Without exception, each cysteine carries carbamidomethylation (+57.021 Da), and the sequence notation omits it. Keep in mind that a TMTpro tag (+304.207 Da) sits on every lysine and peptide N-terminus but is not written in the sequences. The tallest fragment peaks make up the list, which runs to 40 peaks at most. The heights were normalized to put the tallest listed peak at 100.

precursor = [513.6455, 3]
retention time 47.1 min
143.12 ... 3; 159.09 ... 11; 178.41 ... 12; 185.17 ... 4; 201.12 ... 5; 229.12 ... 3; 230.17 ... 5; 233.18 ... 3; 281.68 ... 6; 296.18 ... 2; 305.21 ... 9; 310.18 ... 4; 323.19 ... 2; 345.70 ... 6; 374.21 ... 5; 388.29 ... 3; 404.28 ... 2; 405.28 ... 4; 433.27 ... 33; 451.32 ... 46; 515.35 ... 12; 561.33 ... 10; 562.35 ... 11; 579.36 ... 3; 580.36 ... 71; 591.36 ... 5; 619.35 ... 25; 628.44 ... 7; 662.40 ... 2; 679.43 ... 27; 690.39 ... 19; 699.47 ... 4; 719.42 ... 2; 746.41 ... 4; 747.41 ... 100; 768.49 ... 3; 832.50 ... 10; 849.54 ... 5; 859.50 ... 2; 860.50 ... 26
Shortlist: {"QWAGLVEK": "99%"}
Formula: C59[13C]14H117N13[15N]4O18
Intensity explained: 82%
Backbone bonds with an ion: 7 of 7
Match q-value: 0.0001
Species: Homo sapiens
Neutral mass: 1537.915 Da
Order not fixed by the main ion series: none
Ion assignments:
143.12 ... 3 "?"; 159.09 ... 11 "immonium W"; 178.41 ... 12 "?"; 185.17 ... 4 "?"; 201.12 ... 5 "VE-CO internal"; 229.12 ... 3 "VE internal"; 230.17 ... 5 "?"; 233.18 ... 3 "?"; 281.68 ... 6 "y2-H2O²⁺"; 296.18 ... 2 "?"; 305.21 ... 9 "cleaved tag"; 310.18 ... 4 "?"; 323.19 ... 2 "?"; 345.70 ... 6 "?"; 374.21 ... 5 "?"; 388.29 ... 3 "?"; 404.28 ... 2 "?"; 405.28 ... 4 "a1"; 433.27 ... 33 "b1"; 451.32 ... 46 "y1"; 515.35 ... 12 "?"; 561.33 ... 10 "?"; 562.35 ... 11 "y2-H2O"; 579.36 ... 3 "?"; 580.36 ... 71 "y2"; 591.36 ... 5 "a2"; 619.35 ... 25 "b2"; 628.44 ... 7 "?"; 662.40 ... 2 "a3"; 679.43 ... 27 "y3"; 690.39 ... 19 "b3"; 699.47 ... 4 "?"; 719.42 ... 2 "a4"; 746.41 ... 4 "?"; 747.41 ... 100 "b4"; 768.49 ... 3 "?"; 832.50 ... 10 "a5"; 849.54 ... 5 "y5"; 859.50 ... 2 "?"; 860.50 ... 26 "b5"

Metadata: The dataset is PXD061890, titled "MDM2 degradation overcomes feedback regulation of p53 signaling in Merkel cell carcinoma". The sample derives from Homo sapiens. Proteolysis: trypsin. The instrument in this experiment was Orbitrap Fusion Lumos; ions were fragmented by HCD.